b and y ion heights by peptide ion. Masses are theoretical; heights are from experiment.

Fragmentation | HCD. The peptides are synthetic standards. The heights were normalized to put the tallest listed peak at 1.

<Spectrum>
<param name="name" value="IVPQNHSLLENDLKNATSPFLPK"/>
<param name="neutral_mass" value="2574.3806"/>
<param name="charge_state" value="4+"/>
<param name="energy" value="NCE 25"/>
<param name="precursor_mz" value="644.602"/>
<mz>213.160 244.166 608.358 787.415 788.417 821.439 974.531</mz>
<intensity>0.16 0.04 0.03 0.01 1.00 0.01 0.03</intensity>
<label>"b2" "y2" "y11++" "y14++" "y21+++" "y22+++" "y9"</label>
</Spectrum>

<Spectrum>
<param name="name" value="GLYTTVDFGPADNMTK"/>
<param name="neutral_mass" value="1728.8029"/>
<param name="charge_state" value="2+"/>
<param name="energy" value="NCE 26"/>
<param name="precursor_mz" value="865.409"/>
<mz>147.113 171.113 248.160 334.176 379.201 435.224 493.244 536.271 597.777 608.271 635.340 648.300 679.308 698.824 750.367 776.361 780.356 833.382 897.435 954.457 980.451 1095.478 1194.546 1295.594 1396.641 1559.705</mz>
<intensity>0.04 0.05 0.09 0.19 0.04 0.17 0.13 0.08 0.02 0.07 0.07 0.02 0.02 0.04 0.06 0.44 0.08 0.86 0.04 0.03 0.49 1.00 0.48 0.31 0.16 0.02</intensity>
<label>"y1" "b2" "y2" "b3" "y3" "b4" "y4" "b5" "y11++" "y5" "b6" "y12++" "y6" "y13++" "b7" "y7" "y14++" "y8" "b8" "b9" "y9" "y10" "y11" "y12" "y13" "y14"</label>
</Spectrum>

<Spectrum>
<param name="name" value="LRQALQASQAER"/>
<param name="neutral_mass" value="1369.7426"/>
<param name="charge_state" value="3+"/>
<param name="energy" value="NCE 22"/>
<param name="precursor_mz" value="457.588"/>
<mz>175.119 235.148 252.132 291.690 295.648 304.162 331.167 355.719 375.199 391.238 395.196 398.251 434.754 469.288 503.257 534.301 582.372 590.289 661.326 710.431 781.468 789.385 868.500</mz>
<intensity>0.06 0.07 0.05 0.21 0.17 0.08 0.10 0.50 0.36 0.29 0.10 0.02 0.16 0.41 0.38 0.02 0.58 0.82 1.00 0.31 0.16 0.28 0.02</intensity>
<label>"y1" "b4++" "y4++" "b5++" "y5++" "y2" "y6++" "b6++" "y3" "b7++" "y7++" "b3" "b8++" "b4" "y4" "b10++" "b5" "y5" "y6" "b6" "b7" "y7" "b8"</label>
</Spectrum>

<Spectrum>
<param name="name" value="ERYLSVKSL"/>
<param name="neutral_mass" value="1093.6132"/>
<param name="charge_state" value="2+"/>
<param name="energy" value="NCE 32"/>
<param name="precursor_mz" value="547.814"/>
<mz>132.102 219.134 286.151 325.169 347.229 438.751 446.297 449.214 482.267 483.293 533.329 562.298 649.330 748.399 876.494 963.526</mz>
<intensity>0.13 0.44 0.05 0.01 0.19 0.02 0.02 0.03 0.64 0.03 0.02 0.10 0.41 1.00 0.54 0.01</intensity>
<label>"y1" "y2" "b2" "b5++" "y3" "b7++" "y4" "b3" "b8++" "y8++" "y5" "b4" "b5" "b6" "b7" "b8"</label>
</Spectrum>

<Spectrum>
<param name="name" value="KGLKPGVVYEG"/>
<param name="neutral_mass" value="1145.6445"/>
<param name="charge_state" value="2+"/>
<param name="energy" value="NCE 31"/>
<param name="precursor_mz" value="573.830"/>
<mz>186.124 205.082 299.208 340.726 368.145 390.261 427.303 467.214 471.792 536.313 680.445 720.356 779.514 848.451 942.577 961.535 1018.557</mz>
<intensity>0.05 0.25 0.16 0.05 0.48 0.26 0.51 0.05 0.34 0.42 0.37 0.25 1.00 0.06 0.51 0.04 0.23</intensity>
<label>"b2" "y2" "b3" "b7++" "y3" "b8++" "b4" "y4" "b9++" "b10++" "b7" "y7" "b8" "y8" "b9" "y9" "y10"</label>
</Spectrum>

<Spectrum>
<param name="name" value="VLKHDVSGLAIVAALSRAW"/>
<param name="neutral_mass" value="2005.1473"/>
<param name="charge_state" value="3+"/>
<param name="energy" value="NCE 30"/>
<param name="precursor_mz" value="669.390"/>
<mz>205.097 213.160 276.134 316.679 387.716 418.735 432.235 437.251 475.277 510.795 519.267 567.338 593.341 616.872 632.352 652.390 687.909 692.409 703.389 744.451 774.426 779.441 836.462 866.017 873.494 901.536 949.547 986.578 1020.584 1057.615 1133.668 1232.736</mz>
<intensity>0.13 0.08 0.04 0.02 0.01 0.02 0.12 0.02 0.16 0.89 0.39 0.56 0.02 0.20 0.46 0.13 0.07 0.05 0.67 0.01 1.00 0.02 0.02 0.05 0.48 0.07 0.07 0.09 0.26 0.03 0.14 0.01</intensity>
<label>"y1" "b2" "y2" "y5++" "y7++" "b8++" "y3" "y8++" "b9++" "b10++" "y4" "b11++" "b5" "b12++" "y5" "b13++" "b14++" "b6" "y6" "b15++" "y7" "b7" "b8" "b17++" "y8" "b18++" "b9" "y9" "b10" "y10" "b11" "b12"</label>
</Spectrum>

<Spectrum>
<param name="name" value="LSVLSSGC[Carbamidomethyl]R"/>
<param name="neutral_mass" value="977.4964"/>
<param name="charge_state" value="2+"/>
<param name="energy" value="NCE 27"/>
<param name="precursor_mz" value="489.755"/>
<mz>175.119 201.123 300.192 335.150 340.163 389.697 392.171 413.276 433.213 479.203 500.308 566.235 679.319 778.388 865.420</mz>
<intensity>0.03 0.24 0.25 0.01 0.03 0.05 0.08 0.05 0.03 0.37 0.03 1.00 0.61 0.30 0.23</intensity>
<label>"y1" "b2" "b3" "y2" "y6++" "y7++" "y3" "b4" "y8++" "y4" "b5" "y5" "y6" "y7" "y8"</label>
</Spectrum>

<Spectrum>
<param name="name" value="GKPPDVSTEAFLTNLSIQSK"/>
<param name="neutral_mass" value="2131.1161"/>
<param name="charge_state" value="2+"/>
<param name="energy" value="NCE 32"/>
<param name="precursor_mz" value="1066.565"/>
<mz>147.113 186.124 234.145 283.176 362.203 475.287 495.256 562.320 594.325 675.404 681.357 789.446 890.494 911.447 925.481 974.007 982.484 1003.578 1129.552 1150.647 1221.684 1242.636 1350.726 1451.774 1538.806 1637.875 1849.954</mz>
<intensity>0.03 0.06 0.12 0.03 0.13 0.08 0.02 0.13 0.05 0.04 0.02 0.05 0.08 0.02 0.03 1.00 0.02 0.06 0.02 0.05 0.05 0.02 0.03 0.03 0.06 0.02 0.03</intensity>
<label>"y1" "b2" "y2" "b3" "y3" "y4" "b5" "y5" "b6" "y6" "b7" "y7" "y8" "b9" "y17++" "y18++" "b10" "y9" "b11" "y10" "y11" "b12" "y12" "y13" "y14" "y15" "y17"</label>
</Spectrum>